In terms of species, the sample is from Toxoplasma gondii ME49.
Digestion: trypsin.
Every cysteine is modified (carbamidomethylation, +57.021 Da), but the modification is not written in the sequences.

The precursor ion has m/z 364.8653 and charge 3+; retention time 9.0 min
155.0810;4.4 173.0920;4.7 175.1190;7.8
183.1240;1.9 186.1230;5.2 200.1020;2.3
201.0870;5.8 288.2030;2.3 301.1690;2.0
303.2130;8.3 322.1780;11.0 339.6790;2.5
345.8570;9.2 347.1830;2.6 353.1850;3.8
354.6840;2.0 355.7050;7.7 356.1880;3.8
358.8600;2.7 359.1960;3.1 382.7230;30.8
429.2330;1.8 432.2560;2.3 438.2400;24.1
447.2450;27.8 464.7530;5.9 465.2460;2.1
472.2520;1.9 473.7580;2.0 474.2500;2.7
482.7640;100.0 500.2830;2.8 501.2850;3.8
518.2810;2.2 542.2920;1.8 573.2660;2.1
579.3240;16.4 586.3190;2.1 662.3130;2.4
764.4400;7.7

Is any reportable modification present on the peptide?
No modifications to list.

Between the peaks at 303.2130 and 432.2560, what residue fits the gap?
The two peaks differ by 129.0430; this matches glutamate (E), residue mass 129.0426.

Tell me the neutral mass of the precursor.
Take the m/z, subtract 1.00728, multiply what remains by 3, and you get 1091.574 Da.

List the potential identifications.
GAAEGKFEKR
Chance of being right: 99%

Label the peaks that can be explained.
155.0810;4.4 [?] 173.0920;4.7 [AE-CO internal] 175.1190;7.8 [y1]
183.1240;1.9 [?] 186.1230;5.2 [GK internal] 200.1020;2.3 [b3]
201.0870;5.8 [AE internal] 288.2030;2.3 [?] 301.1690;2.0 [?]
303.2130;8.3 [y2] 322.1780;11.0 [y8+++] 339.6790;2.5 [?]
345.8570;9.2 [y9+++] 347.1830;2.6 [?] 353.1850;3.8 [?]
354.6840;2.0 [?] 355.7050;7.7 [?] 356.1880;3.8 [?]
358.8600;2.7 [precursor-H2O+++] 359.1960;3.1 [precursor-H2O+++ isotope] 382.7230;30.8 [y6++]
429.2330;1.8 [?] 432.2560;2.3 [y3] 438.2400;24.1 [y7-H2O++]
447.2450;27.8 [y7++] 464.7530;5.9 [?] 465.2460;2.1 [?]
472.2520;1.9 [?] 473.7580;2.0 [y8-H2O++] 474.2500;2.7 [y8-NH3++]
482.7640;100.0 [y8++] 500.2830;2.8 [?] 501.2850;3.8 [?]
518.2810;2.2 [y9++] 542.2920;1.8 [?] 573.2660;2.1 [?]
579.3240;16.4 [y4] 586.3190;2.1 [?] 662.3130;2.4 [?]
764.4400;7.7 [y6]